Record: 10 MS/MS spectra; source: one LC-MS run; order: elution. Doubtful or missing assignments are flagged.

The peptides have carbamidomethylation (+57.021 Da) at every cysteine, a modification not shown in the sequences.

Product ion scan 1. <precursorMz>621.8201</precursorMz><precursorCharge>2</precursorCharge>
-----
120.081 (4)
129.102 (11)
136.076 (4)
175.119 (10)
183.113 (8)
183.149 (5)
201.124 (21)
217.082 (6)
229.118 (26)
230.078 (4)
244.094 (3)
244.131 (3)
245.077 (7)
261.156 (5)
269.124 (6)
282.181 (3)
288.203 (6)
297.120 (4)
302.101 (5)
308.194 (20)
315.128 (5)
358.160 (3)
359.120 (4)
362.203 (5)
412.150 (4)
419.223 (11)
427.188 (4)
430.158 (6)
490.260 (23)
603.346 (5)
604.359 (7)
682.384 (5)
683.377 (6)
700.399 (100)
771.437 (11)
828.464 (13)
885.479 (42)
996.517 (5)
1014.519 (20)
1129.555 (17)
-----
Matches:
- LDQ(deam)GGAPLAGTNK (confident)
Elemental formula: C52H87N15O20
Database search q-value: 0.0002
Identified fragments:
mz,ion
700.40,y7
885.48,y10
229.12,b2
490.26,y5
201.12,a2
1014.52,y11
1129.56,y12
828.46,y9
419.22,y4
129.10,y1-H2O
771.44,y8
245.08,int DQ(deam)
683.38,y7-NH3
217.08,int DQ(deam)-CO
315.13,int Q(deam)GGA
682.38,y7-H2O
302.10,int DQ(deam)G
603.35,y6
996.52,y11-H2O
261.16,y2
362.20,y3
359.12,int DQ(deam)GG
282.18,int APL
244.09,int Q(deam)GG
358.16,b3
244.13,y2-NH3

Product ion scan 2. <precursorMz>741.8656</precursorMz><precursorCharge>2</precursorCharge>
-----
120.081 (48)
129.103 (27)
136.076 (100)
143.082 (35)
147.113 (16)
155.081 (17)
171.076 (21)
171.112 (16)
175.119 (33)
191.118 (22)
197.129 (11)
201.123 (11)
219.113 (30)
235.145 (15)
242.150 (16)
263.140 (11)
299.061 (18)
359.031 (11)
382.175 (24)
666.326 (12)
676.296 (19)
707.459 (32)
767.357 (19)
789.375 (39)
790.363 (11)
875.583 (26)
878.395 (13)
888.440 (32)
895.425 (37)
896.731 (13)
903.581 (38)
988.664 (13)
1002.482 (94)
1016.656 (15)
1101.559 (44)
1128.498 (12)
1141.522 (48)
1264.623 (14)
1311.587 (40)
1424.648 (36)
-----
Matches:
- AFYVNVLN(deam)EEQR (tentative)
- AFYVNVLNEEQ(deam)R (tentative)
The fragments leave the site open.
Identified fragments (top candidate):
mz,ion
136.08,imm Y
1002.48,y8
120.08,imm F
1101.56,y9
789.38,y6
175.12,y1
888.44,y7
219.11,b2
382.18,b3
191.12,a2
676.30,y5
235.15,int YV-CO
1264.62,y10
263.14,int YV

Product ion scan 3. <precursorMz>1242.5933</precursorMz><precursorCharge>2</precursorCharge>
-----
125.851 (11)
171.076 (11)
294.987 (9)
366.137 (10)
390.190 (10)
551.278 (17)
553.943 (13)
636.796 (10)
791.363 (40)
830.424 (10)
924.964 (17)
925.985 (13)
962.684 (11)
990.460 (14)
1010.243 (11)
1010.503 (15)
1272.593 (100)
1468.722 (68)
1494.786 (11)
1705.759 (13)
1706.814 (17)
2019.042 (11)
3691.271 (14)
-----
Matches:
- MWESRSHTLAQCLGFQEFQK isolated at M+1 (tentative)
Identified fragments:
mz,ion
1468.72,y12
1706.81,y14
551.28,y4
1010.50,y17-NH3(2+)

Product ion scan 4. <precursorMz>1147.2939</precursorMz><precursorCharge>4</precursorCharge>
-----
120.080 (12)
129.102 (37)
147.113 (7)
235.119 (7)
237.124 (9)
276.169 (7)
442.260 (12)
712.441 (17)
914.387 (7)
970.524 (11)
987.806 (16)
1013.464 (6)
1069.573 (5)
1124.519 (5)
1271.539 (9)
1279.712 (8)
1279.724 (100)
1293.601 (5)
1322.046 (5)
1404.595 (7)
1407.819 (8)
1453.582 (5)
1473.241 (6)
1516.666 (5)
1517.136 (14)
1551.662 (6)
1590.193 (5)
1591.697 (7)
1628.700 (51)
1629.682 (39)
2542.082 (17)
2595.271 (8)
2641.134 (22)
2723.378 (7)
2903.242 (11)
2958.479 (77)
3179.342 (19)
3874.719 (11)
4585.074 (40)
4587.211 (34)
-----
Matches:
- TYETTLEKCCAAADPHECYAK(ac)VFDEFKPLVEEPQNLIK (doubtful)
- TYETTLEK(ac)CCAAADPHECYAKVFDEFKPLVEEPQNLIK (doubtful)
The fragments leave the site open.
Identified fragments (top candidate):
mz,ion
1279.72,y11
129.10,y1-H2O
2641.13,b22
3179.34,b26
712.44,y6
2542.08,b21
120.08,imm F
3874.72,b32
2903.24,b24
970.52,y8
1271.54,b21(2+)
237.12,a2
1407.82,y12
147.11,y1
1516.67,b25(2+)
1069.57,y9
1590.19,b26(2+)

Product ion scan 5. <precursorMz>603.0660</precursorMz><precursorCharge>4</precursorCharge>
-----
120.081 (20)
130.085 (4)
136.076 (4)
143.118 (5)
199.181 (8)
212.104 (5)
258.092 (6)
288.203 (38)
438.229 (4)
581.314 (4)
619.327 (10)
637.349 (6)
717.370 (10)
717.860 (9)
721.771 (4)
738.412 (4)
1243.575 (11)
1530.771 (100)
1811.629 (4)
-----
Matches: no peptide assigned

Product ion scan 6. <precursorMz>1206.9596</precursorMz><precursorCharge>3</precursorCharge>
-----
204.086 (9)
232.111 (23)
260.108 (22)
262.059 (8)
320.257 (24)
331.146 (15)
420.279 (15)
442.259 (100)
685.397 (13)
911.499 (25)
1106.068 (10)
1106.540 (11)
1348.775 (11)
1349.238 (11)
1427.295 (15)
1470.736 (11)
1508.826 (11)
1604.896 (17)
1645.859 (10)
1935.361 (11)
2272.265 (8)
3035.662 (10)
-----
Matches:
- CVASNAYGVAQSVVN(deam)LSVHGPPTVSVLPEGPVWVK (tentative)
- CVASNAYGVAQ(deam)SVVNLSVHGPPTVSVLPEGPVWVK (doubtful)
The fragments leave the site open.
Identified fragments (top candidate):
mz,ion
911.50,y8
232.11,a2
260.11,b2
1604.90,y15
331.15,b3
1427.30,y28(2+)
685.40,y6
1349.24,y26(2+)
1508.83,y29(2+)

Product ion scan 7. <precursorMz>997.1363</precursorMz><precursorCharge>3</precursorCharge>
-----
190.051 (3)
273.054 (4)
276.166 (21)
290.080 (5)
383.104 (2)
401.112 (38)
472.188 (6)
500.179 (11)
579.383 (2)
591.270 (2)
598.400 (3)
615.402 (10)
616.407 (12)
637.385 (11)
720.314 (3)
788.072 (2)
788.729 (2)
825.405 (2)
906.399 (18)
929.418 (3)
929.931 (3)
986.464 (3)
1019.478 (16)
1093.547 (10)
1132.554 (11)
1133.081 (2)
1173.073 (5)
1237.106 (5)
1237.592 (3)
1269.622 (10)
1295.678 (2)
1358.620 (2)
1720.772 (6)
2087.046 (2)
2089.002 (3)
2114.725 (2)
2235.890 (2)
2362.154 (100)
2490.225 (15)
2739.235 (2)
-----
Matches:
- CEQ(-nh3)VQPGYFRPFLDHLIWEAEDTR (tentative)
Identified fragments:
mz,ion
2362.15,y19
401.11,b3
276.17,y2
906.40,y7
1019.48,y8
2490.23,y20
500.18,b4
1132.55,y9
1269.62,y10
472.19,a4
1720.77,b14
1173.07,y19-NH3(2+)
1237.11,y20-NH3(2+)
290.08,b2
929.42,b15(2+)
720.31,y6
591.27,y5
383.10,b3-H2O

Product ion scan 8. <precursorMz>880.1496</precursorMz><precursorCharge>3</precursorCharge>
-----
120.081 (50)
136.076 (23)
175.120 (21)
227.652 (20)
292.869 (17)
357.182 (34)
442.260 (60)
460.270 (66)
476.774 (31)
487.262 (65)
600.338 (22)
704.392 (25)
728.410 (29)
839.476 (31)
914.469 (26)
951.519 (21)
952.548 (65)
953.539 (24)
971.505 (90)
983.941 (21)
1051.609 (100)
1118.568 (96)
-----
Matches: not identified

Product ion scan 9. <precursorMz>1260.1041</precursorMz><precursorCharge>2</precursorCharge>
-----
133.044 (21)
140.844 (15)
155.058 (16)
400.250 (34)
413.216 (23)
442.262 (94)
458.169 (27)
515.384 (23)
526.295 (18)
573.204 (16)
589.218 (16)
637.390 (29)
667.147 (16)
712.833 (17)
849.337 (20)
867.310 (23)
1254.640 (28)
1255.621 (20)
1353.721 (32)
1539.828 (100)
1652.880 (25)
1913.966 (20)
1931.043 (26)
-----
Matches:
- MPCAEDYLSVVLN(deam)QLCVLHEK (tentative)
- MPCAEDYLSVVLNQ(deam)LCVLHEK (doubtful)
The fragments leave the site open.
Identified fragments (top candidate):
mz,ion
1539.83,y13
1353.72,y11
1254.64,y10
458.17,int PCAE
1652.88,y14
867.31,b7
413.22,y3
133.04,imm C(cam)
1913.97,y16-NH3
526.30,y4
589.22,b5

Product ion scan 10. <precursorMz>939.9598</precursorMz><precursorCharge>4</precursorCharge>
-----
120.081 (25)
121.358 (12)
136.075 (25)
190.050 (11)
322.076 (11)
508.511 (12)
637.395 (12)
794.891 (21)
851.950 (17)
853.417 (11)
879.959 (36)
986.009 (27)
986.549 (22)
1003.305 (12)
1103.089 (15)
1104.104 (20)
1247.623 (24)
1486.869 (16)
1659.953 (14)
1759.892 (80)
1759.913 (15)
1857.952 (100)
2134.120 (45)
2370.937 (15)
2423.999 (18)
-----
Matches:
- FQSSAVMALQEACEAYLVGLFEDTNLCAIHAK(me)R (doubtful)
- FQSSAVMALQEACEAYLVGLFE(me)DTNLCAIHAKR (doubtful)
The fragments leave the site open.
Identified fragments (top candidate):
mz,ion
1857.95,y16
2134.12,y18
879.96,y15(2+)
986.01,y17(2+)
136.08,imm Y
120.08,imm F
1247.62,y21(2+)
794.89,y13(2+)
1103.09,y19(2+)

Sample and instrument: Biological source: Homo sapiens. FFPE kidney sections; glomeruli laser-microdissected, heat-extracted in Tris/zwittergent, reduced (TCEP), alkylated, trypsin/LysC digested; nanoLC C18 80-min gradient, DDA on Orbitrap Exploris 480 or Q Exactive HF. Experimental condition: material: laser-microdissected glomeruli (FFPE kidney biopsy). Digestion of the proteins employed trypsin.